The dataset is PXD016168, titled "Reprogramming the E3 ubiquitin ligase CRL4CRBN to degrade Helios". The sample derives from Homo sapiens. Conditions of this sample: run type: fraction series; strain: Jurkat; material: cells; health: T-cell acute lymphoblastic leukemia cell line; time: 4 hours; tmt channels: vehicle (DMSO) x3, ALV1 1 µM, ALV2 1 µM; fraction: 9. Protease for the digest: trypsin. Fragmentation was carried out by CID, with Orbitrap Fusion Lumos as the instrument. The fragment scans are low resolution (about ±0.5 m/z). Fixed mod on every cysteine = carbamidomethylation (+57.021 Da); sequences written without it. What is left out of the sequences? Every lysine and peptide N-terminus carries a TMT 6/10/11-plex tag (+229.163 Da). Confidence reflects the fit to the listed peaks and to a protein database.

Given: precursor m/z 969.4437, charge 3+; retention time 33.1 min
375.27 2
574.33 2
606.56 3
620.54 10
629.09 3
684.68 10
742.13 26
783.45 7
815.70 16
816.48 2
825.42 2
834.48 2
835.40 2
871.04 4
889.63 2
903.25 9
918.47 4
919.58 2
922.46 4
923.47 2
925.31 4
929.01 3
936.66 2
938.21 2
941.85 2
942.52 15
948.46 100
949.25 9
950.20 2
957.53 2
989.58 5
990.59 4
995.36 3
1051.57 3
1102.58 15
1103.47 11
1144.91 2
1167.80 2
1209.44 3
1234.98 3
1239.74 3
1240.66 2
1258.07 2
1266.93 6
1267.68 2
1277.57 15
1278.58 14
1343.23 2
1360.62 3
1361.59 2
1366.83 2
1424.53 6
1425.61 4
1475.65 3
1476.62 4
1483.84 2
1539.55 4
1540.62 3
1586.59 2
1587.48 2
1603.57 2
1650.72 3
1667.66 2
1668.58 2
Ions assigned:
375.27 y3 +SLR
922.46 y8
1051.57 y9 +E
1277.57 y11 +PE
1424.53 y12 +M(ox)
1539.55 y13 +D
1667.66 y14 +Q
903.25 y15²⁺ +H
574.33 b4
918.47 b7 +SQE
989.58 b8 +A
1102.58 b9 +L
1239.74 b10 +H
620.54 b10²⁺
684.68 b11²⁺ +Q
742.13 b12²⁺ +D
815.70 b13²⁺ +M(ox)
1366.83 b23²⁺
1650.72 y14-NH3
825.42 y14-H2O²⁺
919.58 b7+i
923.47 y8+i
990.59 b8+i
1103.47 b9+i
1240.66 b10+i
1278.58 y11+i
1425.61 y12+i
1540.62 y13+i
1668.58 y14+i
Match: SGTVSQEALHQDM(ox)PEESSEEDSLR
How sure: 99%
Monoisotopic mass: 2905.3086 Da
Error: +0.2 ppm
Explained intensity: 47%
Organism: Homo sapiens